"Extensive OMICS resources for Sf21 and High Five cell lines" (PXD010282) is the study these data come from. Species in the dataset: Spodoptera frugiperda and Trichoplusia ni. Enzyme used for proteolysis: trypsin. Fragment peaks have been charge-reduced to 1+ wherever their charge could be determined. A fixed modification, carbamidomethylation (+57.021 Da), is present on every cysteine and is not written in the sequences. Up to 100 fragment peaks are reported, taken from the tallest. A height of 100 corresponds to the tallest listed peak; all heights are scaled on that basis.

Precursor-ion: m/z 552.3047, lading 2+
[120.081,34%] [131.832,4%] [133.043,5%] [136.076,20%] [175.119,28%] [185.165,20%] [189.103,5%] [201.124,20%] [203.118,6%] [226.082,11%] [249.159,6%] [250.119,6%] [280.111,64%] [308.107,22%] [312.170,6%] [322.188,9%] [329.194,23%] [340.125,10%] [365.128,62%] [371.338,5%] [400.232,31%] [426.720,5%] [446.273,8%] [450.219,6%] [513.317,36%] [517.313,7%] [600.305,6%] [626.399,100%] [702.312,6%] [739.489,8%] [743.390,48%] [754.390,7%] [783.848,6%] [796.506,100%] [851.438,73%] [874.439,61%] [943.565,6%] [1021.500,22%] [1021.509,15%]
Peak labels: {"175.119": "y1", "329.194": "y3", "400.232": "y4", "513.317": "y5", "626.399": "y6", "739.489": "y7", "796.506": "y8", "308.107": "b2", "365.128": "b3", "312.170": "y3-17", "133.043": "a1", "280.111": "a2", "120.081": "F immonium"}
Putative peptide: CFGILLAPGR
Reliability: near certain, 99%
Precursor mass error: -0.8 ppm
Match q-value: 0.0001
Neutral mass: 1102.595 Da
Order taken from the database: C1-F2, P8-G9